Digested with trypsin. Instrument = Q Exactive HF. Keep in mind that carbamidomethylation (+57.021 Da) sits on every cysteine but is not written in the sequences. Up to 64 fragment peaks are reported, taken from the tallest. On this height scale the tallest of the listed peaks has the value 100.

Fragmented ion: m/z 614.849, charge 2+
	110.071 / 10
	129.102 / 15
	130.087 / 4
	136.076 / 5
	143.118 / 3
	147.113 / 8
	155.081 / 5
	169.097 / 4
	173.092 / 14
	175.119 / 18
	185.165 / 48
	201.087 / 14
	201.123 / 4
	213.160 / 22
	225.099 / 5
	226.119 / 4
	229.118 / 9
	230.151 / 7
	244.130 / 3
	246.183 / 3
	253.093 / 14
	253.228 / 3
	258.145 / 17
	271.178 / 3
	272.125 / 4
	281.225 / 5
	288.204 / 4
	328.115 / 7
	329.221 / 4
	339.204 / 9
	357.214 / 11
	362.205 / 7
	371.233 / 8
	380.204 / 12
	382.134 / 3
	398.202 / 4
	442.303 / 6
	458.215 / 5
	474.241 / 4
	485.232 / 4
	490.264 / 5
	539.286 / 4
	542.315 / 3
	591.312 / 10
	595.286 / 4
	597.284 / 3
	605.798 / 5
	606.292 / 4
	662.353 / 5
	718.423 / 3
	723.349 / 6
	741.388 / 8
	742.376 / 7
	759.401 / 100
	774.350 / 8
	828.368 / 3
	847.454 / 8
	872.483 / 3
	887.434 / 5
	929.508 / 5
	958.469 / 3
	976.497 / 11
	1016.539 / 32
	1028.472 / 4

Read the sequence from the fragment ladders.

The precursor, m/z 614.849 with charge state 2+, has neutral mass 1227.683 Da.

From a start of water plus a proton (19.018), the y ions read from the C-terminal end:
y1 147.113: +128.095 = K
y3 362.205: +215.092 = a gap, perhaps N + T, or Q + S
y4 490.264: +128.059 = Q
y5 591.312: +101.048 = T
y6 662.353: +71.041 = A
y7 759.401: +97.048 = P
y8 872.483: +113.082 = L/I
y9 929.508: +57.025 = G
y10 1016.539: +87.031 = S
From the last y ion to the whole peptide (MH+): 212.15 = a gap, perhaps L/I + V

b ladder, read from the N-terminal end, beginning with a proton (1.007):
b2 213.160: +212.153 = a gap, perhaps L/I + V
b4 357.214: +144.054 = a gap, perhaps G + S

These singly charged ions give only part of the sequence: <212.153>SGLPATQ<215.092>K. Each L may be isoleucine.

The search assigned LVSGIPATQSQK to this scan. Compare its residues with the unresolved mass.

LV accounts for the 212.153 gap (calc. 212.152).
SQ accounts for the 215.092 gap (calc. 215.091).
Peptide mass: 1227.682 Da (calculated).

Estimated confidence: 0.99
Fragment assignments: y1-H2O at 129.102; y1-NH3 at 130.087; y1 at 147.113; int(AT-H2O) at 155.081; int(PA) at 169.097; int(AT) at 173.092; a2 at 185.165; b2 at 213.160; int(VSG-H2O) at 226.119; int(VSG) at 244.130; y2-NH3 at 258.145; a4 at 329.221; b4-H2O at 339.204; b4 at 357.214; y3 at 362.205; y7^2 at 380.204; int(PATQ) at 398.202; y4 at 490.264; y5 at 591.312; y6 at 662.353; y7-H2O at 741.388; y7-NH3 at 742.376; y7 at 759.401; y8 at 872.483; y9 at 929.508; y10 at 1016.539